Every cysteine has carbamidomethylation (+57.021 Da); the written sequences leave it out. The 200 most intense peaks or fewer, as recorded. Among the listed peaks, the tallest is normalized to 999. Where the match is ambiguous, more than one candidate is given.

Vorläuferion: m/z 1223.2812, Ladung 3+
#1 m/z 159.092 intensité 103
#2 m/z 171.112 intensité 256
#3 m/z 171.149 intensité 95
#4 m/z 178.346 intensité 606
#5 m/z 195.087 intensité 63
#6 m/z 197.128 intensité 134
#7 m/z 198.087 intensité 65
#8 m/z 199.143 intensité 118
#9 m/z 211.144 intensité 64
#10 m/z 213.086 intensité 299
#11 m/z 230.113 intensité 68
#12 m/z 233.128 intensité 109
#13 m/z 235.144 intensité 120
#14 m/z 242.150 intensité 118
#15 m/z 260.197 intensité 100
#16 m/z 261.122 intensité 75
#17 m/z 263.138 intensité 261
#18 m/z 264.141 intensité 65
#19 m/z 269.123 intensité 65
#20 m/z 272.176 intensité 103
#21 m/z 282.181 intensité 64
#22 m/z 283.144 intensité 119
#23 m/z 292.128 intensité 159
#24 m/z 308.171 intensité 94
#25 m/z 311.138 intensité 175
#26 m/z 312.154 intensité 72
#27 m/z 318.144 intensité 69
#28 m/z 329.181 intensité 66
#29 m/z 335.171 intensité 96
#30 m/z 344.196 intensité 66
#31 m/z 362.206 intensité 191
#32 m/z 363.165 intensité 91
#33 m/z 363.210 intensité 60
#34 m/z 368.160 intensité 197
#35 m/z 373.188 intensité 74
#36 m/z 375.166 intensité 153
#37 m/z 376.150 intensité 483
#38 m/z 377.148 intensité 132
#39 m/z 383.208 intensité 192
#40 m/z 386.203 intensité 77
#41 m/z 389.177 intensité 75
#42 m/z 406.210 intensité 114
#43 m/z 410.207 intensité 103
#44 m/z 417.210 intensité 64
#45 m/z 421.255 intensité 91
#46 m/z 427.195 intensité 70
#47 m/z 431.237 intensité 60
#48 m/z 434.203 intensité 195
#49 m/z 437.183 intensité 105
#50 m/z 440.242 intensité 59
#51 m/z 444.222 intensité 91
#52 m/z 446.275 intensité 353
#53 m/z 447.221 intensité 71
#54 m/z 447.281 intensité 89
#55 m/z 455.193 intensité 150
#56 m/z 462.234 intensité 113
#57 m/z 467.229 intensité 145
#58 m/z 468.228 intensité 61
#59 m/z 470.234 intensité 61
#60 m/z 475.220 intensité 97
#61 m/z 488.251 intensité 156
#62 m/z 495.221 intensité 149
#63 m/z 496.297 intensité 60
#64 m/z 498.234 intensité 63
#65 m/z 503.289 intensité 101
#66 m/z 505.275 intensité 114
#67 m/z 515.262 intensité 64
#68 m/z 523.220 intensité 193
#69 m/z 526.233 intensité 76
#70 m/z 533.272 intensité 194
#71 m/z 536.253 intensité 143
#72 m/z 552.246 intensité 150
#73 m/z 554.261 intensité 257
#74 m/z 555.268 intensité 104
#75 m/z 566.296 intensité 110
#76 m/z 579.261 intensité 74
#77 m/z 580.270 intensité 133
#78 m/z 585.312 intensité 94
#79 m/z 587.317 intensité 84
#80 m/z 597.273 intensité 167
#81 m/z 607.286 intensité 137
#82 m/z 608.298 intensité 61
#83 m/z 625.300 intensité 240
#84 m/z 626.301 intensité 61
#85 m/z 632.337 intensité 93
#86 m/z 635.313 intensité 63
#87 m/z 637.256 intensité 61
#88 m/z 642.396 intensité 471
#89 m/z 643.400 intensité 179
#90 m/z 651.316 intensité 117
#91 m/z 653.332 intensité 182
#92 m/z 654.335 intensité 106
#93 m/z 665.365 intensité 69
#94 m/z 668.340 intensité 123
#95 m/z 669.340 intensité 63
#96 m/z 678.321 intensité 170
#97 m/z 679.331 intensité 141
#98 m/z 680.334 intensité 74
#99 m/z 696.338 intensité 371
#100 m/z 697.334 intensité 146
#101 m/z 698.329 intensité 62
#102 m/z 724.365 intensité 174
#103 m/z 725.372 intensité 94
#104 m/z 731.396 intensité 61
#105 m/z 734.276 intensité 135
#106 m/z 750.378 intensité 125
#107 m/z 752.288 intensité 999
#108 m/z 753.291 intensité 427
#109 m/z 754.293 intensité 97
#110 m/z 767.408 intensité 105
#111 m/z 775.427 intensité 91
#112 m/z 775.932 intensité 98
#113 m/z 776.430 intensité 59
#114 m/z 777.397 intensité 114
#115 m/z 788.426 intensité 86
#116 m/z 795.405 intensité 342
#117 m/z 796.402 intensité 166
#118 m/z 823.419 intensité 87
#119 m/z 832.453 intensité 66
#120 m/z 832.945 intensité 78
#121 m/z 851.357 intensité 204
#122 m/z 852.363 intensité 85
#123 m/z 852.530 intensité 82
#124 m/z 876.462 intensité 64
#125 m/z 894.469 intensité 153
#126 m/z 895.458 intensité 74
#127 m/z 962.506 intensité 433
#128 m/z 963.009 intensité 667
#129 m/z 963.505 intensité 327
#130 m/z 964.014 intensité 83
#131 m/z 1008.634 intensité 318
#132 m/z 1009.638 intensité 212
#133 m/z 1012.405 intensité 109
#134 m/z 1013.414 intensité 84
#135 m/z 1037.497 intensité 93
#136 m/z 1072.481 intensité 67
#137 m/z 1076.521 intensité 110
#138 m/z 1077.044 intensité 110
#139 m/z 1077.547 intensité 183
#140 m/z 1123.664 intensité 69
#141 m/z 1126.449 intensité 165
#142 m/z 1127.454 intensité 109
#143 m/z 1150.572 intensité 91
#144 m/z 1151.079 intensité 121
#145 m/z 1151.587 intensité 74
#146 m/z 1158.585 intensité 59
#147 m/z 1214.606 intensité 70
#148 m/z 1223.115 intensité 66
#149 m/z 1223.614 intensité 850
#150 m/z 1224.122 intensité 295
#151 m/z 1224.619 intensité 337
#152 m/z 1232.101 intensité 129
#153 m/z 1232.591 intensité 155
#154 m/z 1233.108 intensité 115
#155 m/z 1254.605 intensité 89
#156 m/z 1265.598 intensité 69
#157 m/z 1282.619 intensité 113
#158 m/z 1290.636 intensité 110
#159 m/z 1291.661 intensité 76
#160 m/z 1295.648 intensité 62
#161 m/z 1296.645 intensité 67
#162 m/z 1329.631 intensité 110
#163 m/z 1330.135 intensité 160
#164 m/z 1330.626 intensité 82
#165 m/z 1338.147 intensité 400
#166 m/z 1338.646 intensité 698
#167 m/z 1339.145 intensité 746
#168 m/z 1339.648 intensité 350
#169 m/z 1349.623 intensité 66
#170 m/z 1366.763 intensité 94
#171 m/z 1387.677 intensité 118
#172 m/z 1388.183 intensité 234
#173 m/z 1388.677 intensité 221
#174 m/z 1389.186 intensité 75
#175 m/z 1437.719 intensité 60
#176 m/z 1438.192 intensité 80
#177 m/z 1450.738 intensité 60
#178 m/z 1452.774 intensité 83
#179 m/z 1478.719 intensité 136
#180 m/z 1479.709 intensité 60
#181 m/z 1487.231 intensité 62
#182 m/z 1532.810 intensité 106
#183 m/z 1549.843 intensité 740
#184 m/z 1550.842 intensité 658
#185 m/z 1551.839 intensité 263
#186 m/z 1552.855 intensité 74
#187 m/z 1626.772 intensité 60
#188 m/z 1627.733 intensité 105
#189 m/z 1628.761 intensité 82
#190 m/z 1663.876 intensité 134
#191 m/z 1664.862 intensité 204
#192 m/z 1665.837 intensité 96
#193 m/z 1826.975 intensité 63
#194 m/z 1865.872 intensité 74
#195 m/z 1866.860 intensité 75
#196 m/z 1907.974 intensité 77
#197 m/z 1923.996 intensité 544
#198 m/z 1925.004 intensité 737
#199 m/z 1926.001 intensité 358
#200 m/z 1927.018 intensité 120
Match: VAASGFYVVVPDYFGGDPYNPSNQDRPIPVWIK, probability 0.99
Monoisotopic mass: 3666.8147 Da; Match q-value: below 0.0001
Assigned peaks: y23++ 2nd isotope 1339.145, y13 1549.843, y16 isotope 1925.004, y23++ isotope 1338.646, y16++ isotope 963.009, y13 isotope 1550.842, y16 1923.996, internal PDY 376.150, y5 642.396, y16++ 962.506, y23++ 1338.147, b7 696.338, y16 2nd isotope 1926.001, y3 446.275, y23++ 3rd isotope 1339.648, b8 795.405, y16++ 2nd isotope 963.505, y8 1008.634, y13 2nd isotope 1551.839, b2 171.112, y24++ isotope 1388.183, y24++ 2nd isotope 1388.677, y8 isotope 1009.638, internal GFY 368.160, b6 533.272, internal PDYF 523.220, internal PVW 383.208, internal YVV 362.206, y19++ isotope 1077.547, y5 isotope 643.400, b7-H2O 678.321, b8 isotope 796.402, y23-NH3++ isotope 1330.135, internal SGF 292.128, internal PYN 375.166, b9 894.469, internal SGFY 455.193, internal GFYV 467.229, y14 1663.876, internal FGGD 377.148, y21++ 1232.101, a7 668.340, y20++ isotope 1151.079, y16 3rd isotope 1927.018, y24++ 1387.677, b3 242.150, a6 505.275, b8-H2O 777.397, y23-NH3++ 1329.631, y19++ 1077.044, y13-NH3 1532.810, a8 767.408, imm(W) 159.092, internal FYV 410.207, y2 260.197, y13++ isotope 775.932, internal VPDY 475.220, y13++ 775.427, y20++ 1150.572, internal ASGF 363.165, y3 isotope 447.281, y12 1452.774, y16++ 3rd isotope 964.014, y7 852.530, y23-NH3++ 2nd isotope 1330.626, b5 386.203, y24++ 3rd isotope 1389.186, y20++ 2nd isotope 1151.587, y13 3rd isotope 1552.855, internal VPD 312.154, internal PSNQ 427.195, y9 1123.664, internal AAS 230.113, b4 329.181, y14++ 832.453, b9-H2O 876.462, b6-H2O 515.262, y15 1826.975, a7 isotope 669.340, internal GFYV isotope 468.228, internal YVV isotope 363.210, y13++ 2nd isotope 776.430

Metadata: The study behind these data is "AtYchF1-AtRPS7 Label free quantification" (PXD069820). Sample species: Arabidopsis thaliana. The sample: material: whole seedlings; time: 11 days old. Digestion enzyme: trypsin. The instrument was Orbitrap Fusion Lumos, and the fragmentation method was HCD.